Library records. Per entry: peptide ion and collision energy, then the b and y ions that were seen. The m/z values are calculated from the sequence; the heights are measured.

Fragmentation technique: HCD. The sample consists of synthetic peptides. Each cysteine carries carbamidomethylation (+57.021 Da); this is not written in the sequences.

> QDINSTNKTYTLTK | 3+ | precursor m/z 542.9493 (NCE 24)
• (147.113,75) "y(1)+"
• (244.093,100) "b(2)+"
• (248.160,100) "y(2)+"
• (361.245,50) "y(3)+"
• (363.705,25) "y(6)++"
• (427.753,50) "y(7)++"
• (462.292,175) "y(4)+"
• (484.774,75) "y(8)++"
• (535.298,225) "y(9)++"
• (578.814,625) "y(10)++"
• (625.356,200) "y(5)+"
• (635.836,1000) "y(11)++"
• (692.378,400) "y(12)++"
• (726.403,175) "y(6)+"
• (749.891,275) "y(13)++"

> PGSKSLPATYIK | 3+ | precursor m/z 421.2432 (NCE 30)
• (147.113,370) "y(1)+"
• (155.081,100) "b(2)+"
• (185.608,10) "b(4)++"
• (229.124,60) "b(5)++"
• (242.114,130) "b(3)+"
• (260.197,230) "y(2)+"
• (262.658,170) "y(4)++"
• (285.666,150) "b(6)++"
• (334.192,10) "b(7)++"
• (346.703,820) "y(6)++"
• (369.711,20) "b(8)++"
• (370.208,240) "b(4)+"
• (420.235,40) "b(9)++"
• (423.260,120) "y(3)+"
• (457.241,160) "b(5)+"
• (510.808,10) "y(9)++"
• (524.308,370) "y(4)+"
• (570.325,180) "b(6)+"
• (582.835,90) "y(11)++"
• (595.345,510) "y(5)+"
• (692.398,1000) "y(6)+"
• (738.414,20) "b(8)+"
• (805.482,50) "y(7)+"
• (839.462,60) "b(9)+"
• (892.514,90) "y(8)+"
• (1002.525,40) "b(10)+"

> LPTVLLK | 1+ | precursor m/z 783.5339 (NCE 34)
• (147.113,100) "y(1)+"
• (211.144,110) "b(2)+"
• (260.197,160) "y(2)+"
• (312.192,330) "b(3)+"
• (373.281,290) "y(3)+"
• (411.260,1000) "b(4)+"
• (472.349,140) "y(4)+"
• (524.344,610) "b(5)+"
• (573.397,80) "y(5)+"
• (637.428,160) "b(6)+"
• (670.450,190) "y(6)+"

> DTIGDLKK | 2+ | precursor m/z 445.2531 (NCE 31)
• (147.113,110) "y(1)+"
• (217.082,310) "b(2)+"
• (275.208,150) "y(2)+"
• (337.216,100) "y(6)++"
• (387.740,50) "y(7)++"
• (388.292,240) "y(3)+"
• (503.319,90) "y(4)+"
• (560.340,1000) "y(5)+"
• (673.424,650) "y(6)+"

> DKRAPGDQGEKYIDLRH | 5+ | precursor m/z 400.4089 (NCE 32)
• (156.077,500) "y(1)+"
• (156.593,20) "y(2)++"
• (200.619,30) "b(3)++"
• (213.135,1000) "y(3)++"
• (236.137,20) "b(4)++"
• (244.129,10) "b(2)+"
• (312.178,250) "y(2)+"
• (313.174,100) "b(6)++"
• (327.190,20) "y(5)++"
• (370.688,230) "b(7)++"
• (400.230,90) "b(3)+"
• (408.722,50) "y(6)++"
• (425.262,270) "y(3)+"
• (434.717,40) "b(8)++"
• (449.221,30) "b(12)+++"
• (463.228,40) "b(9)++"
• (471.267,60) "b(4)+"
• (472.769,20) "y(7)++"
• (477.572,20) "y(12)+++"
• (525.258,20) "b(14)+++"
• (527.749,60) "b(10)++"
• (540.289,280) "y(4)+"
• (565.801,40) "y(9)++"
• (591.797,70) "b(11)++"
• (625.342,70) "b(6)+"
• (653.373,110) "y(5)+"
• (673.328,30) "b(12)++"
• (715.855,10) "y(12)++"
• (740.369,90) "b(7)+"
• (816.436,70) "y(6)+"
• (868.427,20) "b(8)+"
• (925.449,10) "b(9)+"
• (1054.491,30) "b(10)+"

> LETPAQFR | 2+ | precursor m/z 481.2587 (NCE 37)
• (175.119,180) "y(1)+"
• (243.134,540) "b(2)+"
• (309.672,330) "y(5)++"
• (322.187,90) "y(2)+"
• (344.182,30) "b(3)+"
• (360.195,30) "y(6)++"
• (450.246,190) "y(3)+"
• (521.283,400) "y(4)+"
• (618.336,1000) "y(5)+"
• (719.383,420) "y(6)+"
• (848.426,120) "y(7)+"

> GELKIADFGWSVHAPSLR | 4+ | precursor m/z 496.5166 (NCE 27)
• (175.119,30) "y(1)+"
• (187.071,210) "b(2)+"
• (236.648,30) "y(4)++"
• (272.166,20) "y(5)++"
• (300.155,50) "b(3)+"
• (340.696,300) "y(6)++"
• (351.526,10) "y(9)+++"
• (364.203,30) "b(7)++"
• (390.230,90) "y(7)++"
• (419.556,80) "y(11)+++"
• (428.250,70) "b(4)+"
• (433.746,490) "y(8)++"
• (472.288,300) "y(4)+"
• (526.785,460) "y(9)++"
• (541.334,190) "b(5)+"
• (543.325,260) "y(5)+"
• (555.296,1000) "y(10)++"
• (561.970,170) "y(15)+++"
• (599.665,350) "y(16)+++"
• (612.372,50) "b(6)+"
• (628.830,270) "y(11)++"
• (680.384,270) "y(6)+"
• (686.344,150) "y(12)++"
• (721.862,170) "y(13)++"
• (727.398,460) "b(7)+"
• (778.404,290) "y(14)++"
• (866.484,90) "y(8)+"
• (874.467,30) "b(8)+"
• (931.488,70) "b(9)+"

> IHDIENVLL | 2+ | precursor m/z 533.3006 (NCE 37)
• (132.102,200) "y(1)+"
• (245.186,260) "y(2)+"
• (251.150,330) "b(2)+"
• (304.656,30) "b(5)++"
• (361.677,30) "b(6)++"
• (366.177,590) "b(3)+"
• (411.211,20) "b(7)++"
• (479.261,270) "b(4)+"
• (608.304,380) "b(5)+"
• (722.347,1000) "b(6)+"
• (821.415,500) "b(7)+"

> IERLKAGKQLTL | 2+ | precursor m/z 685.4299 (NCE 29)
• (233.150,67) "y(2)+"
• (448.787,133) "b(8)++"
• (512.817,333) "b(9)++"
• (564.367,67) "y(10)++"
• (569.359,1000) "b(10)++"
• (619.883,1000) "b(11)++"
• (628.888,267) "y(11)++"
• (640.414,133) "b(5)+"
• (896.568,200) "b(8)+"
• (1024.626,67) "b(9)+"

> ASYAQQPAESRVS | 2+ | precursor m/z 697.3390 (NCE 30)
• (159.076,20) "b(2)+"
• (322.140,130) "b(3)+"
• (361.219,20) "y(3)+"
• (373.196,30) "y(7)++"
• (393.177,130) "b(4)+"
• (448.251,110) "y(4)+"
• (501.254,20) "y(9)++"
• (521.235,80) "b(5)+"
• (577.294,50) "y(5)+"
• (618.304,10) "y(11)++"
• (648.331,30) "y(6)+"
• (649.294,70) "b(6)+"
• (745.384,1000) "y(7)+"
• (873.442,250) "y(8)+"
• (1001.501,160) "y(9)+"
• (1072.538,90) "y(10)+"
• (1235.601,20) "y(11)+"

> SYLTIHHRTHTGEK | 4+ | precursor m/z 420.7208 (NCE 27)
• (147.113,60) "y(1)+"
• (251.103,130) "b(2)+"
• (322.502,10) "y(8)+++"
• (333.177,20) "y(3)+"
• (368.188,80) "y(9)+++"
• (405.883,100) "y(10)+++"
• (414.720,40) "y(7)++"
• (416.220,20) "b(10)+++"
• (434.225,50) "y(4)+"
• (439.565,290) "y(11)+++"
• (477.260,1000) "y(12)+++"
• (483.249,210) "y(8)++"
• (531.615,110) "y(13)+++"
• (551.779,320) "y(9)++"
• (608.321,250) "y(10)++"
• (658.845,430) "y(11)++"
• (672.331,10) "y(6)+"
• (715.377,50) "b(6)+"
• (828.432,10) "y(7)+"
• (965.491,20) "y(8)+"

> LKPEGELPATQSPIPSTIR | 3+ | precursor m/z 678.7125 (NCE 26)
• (175.119,20) "y(1)+"
• (242.186,140) "b(2)+"
• (287.171,140) "y(5)++"
• (392.240,160) "y(7)++"
• (432.745,20) "b(8)++"
• (435.756,110) "y(8)++"
• (468.263,40) "b(9)++"
• (476.283,20) "y(4)+"
• (499.785,20) "y(9)++"
• (518.787,60) "b(10)++"
• (573.336,700) "y(5)+"
• (582.817,80) "b(11)++"
• (626.333,210) "b(12)++"
• (634.354,60) "y(12)++"
• (654.346,60) "b(6)+"
• (674.859,50) "b(13)++"
• (686.420,60) "y(6)+"
• (690.896,10) "y(13)++"
• (731.401,40) "b(14)++"
• (767.430,170) "b(7)+"
• (783.472,1000) "y(7)+"
• (870.504,440) "y(8)+"
• (896.976,70) "y(17)++"
• (935.520,140) "b(9)+"
• (998.563,80) "y(9)+"
• (1036.567,100) "b(10)+"
• (1099.611,20) "y(10)+"
• (1164.626,70) "b(11)+"
• (1251.658,110) "b(12)+"
• (1267.700,10) "y(12)+"

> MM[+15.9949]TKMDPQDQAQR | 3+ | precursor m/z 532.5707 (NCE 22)
• (175.119,70) "y(1)+"
• (279.083,130) "b(2)+"
• (303.178,80) "y(2)+"
• (309.154,50) "y(5)++"
• (374.215,170) "y(3)+"
• (377.650,170) "b(6)++"
• (380.131,20) "b(3)+"
• (421.709,1000) "y(7)++"
• (426.177,50) "b(7)++"
• (479.223,20) "y(8)++"
• (490.206,260) "b(8)++"
• (502.273,200) "y(4)+"
• (547.719,210) "b(9)++"
• (608.791,40) "y(10)++"
• (611.749,80) "b(10)++"
• (617.300,490) "y(5)+"
• (639.266,20) "b(5)+"
• (647.267,20) "b(11)++"
• (659.314,550) "y(11)++"
• (732.832,370) "y(12)++"
• (745.359,60) "y(6)+"
• (754.293,440) "b(6)+"
• (842.411,130) "y(7)+"
• (851.346,10) "b(7)+"
• (979.405,40) "b(8)+"